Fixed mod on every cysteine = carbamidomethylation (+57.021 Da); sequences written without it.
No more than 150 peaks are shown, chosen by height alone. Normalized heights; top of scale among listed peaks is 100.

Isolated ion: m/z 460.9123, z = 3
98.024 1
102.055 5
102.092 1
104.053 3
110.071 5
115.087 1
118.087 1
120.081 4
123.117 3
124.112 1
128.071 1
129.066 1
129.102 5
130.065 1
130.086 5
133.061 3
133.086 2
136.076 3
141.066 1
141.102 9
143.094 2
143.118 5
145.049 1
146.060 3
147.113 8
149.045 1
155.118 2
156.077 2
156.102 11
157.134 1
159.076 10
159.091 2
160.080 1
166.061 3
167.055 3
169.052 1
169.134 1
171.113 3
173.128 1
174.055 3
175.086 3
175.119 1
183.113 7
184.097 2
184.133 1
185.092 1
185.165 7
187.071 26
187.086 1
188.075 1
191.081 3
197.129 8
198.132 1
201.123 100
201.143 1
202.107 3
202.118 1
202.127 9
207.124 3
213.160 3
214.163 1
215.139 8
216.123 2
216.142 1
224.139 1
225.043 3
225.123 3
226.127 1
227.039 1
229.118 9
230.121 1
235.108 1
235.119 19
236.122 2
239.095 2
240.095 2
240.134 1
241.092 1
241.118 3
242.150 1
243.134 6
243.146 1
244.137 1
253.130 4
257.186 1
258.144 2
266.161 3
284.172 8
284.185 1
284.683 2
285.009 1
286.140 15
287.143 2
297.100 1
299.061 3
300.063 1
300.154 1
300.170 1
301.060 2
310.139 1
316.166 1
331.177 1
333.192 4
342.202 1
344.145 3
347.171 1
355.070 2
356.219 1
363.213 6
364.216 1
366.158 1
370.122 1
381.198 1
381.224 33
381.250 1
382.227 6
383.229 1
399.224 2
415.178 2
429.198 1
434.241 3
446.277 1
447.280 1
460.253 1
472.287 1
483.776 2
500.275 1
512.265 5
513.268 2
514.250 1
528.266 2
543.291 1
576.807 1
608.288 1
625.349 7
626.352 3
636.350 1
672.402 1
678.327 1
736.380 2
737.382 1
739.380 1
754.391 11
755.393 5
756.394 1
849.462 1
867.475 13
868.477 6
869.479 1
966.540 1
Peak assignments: 102.055 [E immonium] | 104.053 [M immonium] | 110.071 [H immonium] | 129.102 [y1-H2O] | 130.086 [y1-NH3] | 143.118 [int(AV-CO)] | 147.113 [y1] | 159.076 [int(DA-CO)] | 160.080 [int(DA-CO) isotope] | 171.113 [int(AV)] | 185.165 [int(VL-CO)] | 187.071 [int(DA)] | 188.075 [int(DA) isotope] | 201.123 [a2] | 207.124 [int(PH-CO)] | 213.160 [int(VL)] | 214.163 [int(VL) isotope] | 215.139 [int(LE-CO)] | 216.142 [int(LE-CO) isotope] | 225.123 [int(LE-H2O)] | 226.127 [int(LE-H2O) isotope] | 229.118 [b2] | 230.121 [b2 isotope] | 235.119 [int(PH)] | 236.122 [int(PH) isotope] | 243.134 [int(LE)] | 244.137 [int(LE) isotope] | 266.161 [y2-H2O] | 284.172 [y2] | 286.140 [int(DAV)] | 287.143 [int(DAV) isotope] | 300.154 [int(IDA)] | 342.202 [int(VLE)] | 344.145 [b3] | 356.219 [int(LEL)] | 363.213 [y3-H2O] | 364.216 [y3-H2O isotope] | 366.158 [int(MPH)] | 381.224 [y3] | 382.227 [y3 isotope] | 383.229 [y3 2nd isotope] | 399.224 [int(IDAV)] | 415.178 [b4] | 434.241 [y7++] | 483.776 [y8++] | 512.265 [y4] | 513.268 [y4 isotope] | 514.250 [b5] | 576.807 [y10++] | 625.349 [y5] | 626.352 [y5 isotope] | 736.380 [y6-H2O] | 737.382 [y6-H2O isotope] | 754.391 [y6] | 755.393 [y6 isotope] | 756.394 [y6 2nd isotope] | 849.462 [y7-H2O] | 867.475 [y7] | 868.477 [y7 isotope] | 869.479 [y7 2nd isotope] | 966.540 [y8]
Best hit: DIDAVLELMPHK
Chance of being right: 0.99
Mods: none | Theoretical neutral mass: 1379.7119 Da | Error: +2.3 ppm | Bonds covered: 10 of 11 | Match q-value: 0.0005 | Measured neutral mass: 1379.715 Da

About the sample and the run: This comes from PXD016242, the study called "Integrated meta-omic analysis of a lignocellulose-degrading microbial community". Sample details: organism: SEM1b microbial consortium (Ruminiclostridium thermocellum, Coprothermobacter proteolyticus, Methanothermobacter thermautotrophicus and others); material: cells from culture; medium: spruce cellulose medium; time: 13 h. Proteolysis: trypsin. Spectra were acquired by HCD fragmentation; the instrument was Q Exactive.